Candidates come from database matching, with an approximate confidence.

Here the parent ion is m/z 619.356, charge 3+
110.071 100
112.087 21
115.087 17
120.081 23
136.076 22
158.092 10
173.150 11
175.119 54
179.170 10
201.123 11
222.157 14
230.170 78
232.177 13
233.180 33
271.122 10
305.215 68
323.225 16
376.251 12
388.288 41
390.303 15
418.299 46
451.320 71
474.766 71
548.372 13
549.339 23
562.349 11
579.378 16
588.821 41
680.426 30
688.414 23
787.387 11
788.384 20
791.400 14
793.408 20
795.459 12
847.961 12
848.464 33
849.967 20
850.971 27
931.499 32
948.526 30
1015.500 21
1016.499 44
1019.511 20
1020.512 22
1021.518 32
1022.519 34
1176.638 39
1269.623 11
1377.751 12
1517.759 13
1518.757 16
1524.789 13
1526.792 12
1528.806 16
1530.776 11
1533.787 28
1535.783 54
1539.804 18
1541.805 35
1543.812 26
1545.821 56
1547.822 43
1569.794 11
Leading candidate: [TMTpro]-LMRQDIDTQK[TMTpro] (0.99)
PTMs: a TMTpro tag on the N-terminus and a TMTpro tag on K10
Elemental formula: C67[13C]14H140N18[15N]4O24S
Theoretical neutral mass: 1855.0483 Da
Bonds covered: 7 of 9
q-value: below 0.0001
Protein's organism: Homo sapiens
Stretches of unproven order: R3-D5
Explained peaks: {"immonium R-17": 112.087, "cleaved tag": 305.215, "a(1)": 390.303, "b(1)": 418.299, "y(1)": 451.320, "b(5)^2+": 474.766, "b(2)": 549.339, "y(2)-17": 562.349, "y(2)": 579.378, "b(7)^2+": 588.821, "y(3)": 680.426, "b(3)-17": 688.414, "y(4)": 795.459, "b(5)-17": 931.499, "b(5)": 948.526, "b(7)": 1176.638}

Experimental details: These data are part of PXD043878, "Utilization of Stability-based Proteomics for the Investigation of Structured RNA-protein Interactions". The origin of the sample is Homo sapiens. Experimental condition: strain: LNCaP; material: nuclear lysate. Digestion: trypsin. Instrument: Orbitrap Exploris 480 (fragmentation by HCD).